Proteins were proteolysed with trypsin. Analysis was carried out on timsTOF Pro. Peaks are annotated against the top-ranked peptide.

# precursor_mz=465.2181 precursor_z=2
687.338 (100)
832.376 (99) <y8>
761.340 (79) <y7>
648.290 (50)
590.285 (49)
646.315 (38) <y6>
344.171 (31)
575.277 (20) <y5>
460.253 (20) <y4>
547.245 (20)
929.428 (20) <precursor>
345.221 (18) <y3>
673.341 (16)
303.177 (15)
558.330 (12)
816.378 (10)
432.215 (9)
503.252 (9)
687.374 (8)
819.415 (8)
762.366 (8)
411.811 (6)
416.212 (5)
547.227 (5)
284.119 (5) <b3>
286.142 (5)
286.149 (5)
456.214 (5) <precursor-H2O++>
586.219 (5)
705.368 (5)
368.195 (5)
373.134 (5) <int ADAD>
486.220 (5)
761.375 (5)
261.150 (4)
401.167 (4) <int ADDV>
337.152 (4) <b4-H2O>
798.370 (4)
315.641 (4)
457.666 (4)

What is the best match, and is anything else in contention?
{"PADADDVAR": "99%"}

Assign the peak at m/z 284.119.
m/z 284.119 is identified as b3, representing the first 3 residues (PAD), charge 1+.

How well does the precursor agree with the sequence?
theoretical_mz=465.2198; error=-3.6 ppm.

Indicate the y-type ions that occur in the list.
y3, y4, y5, y6, y7 and y8.

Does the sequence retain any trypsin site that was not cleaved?
No missed sites.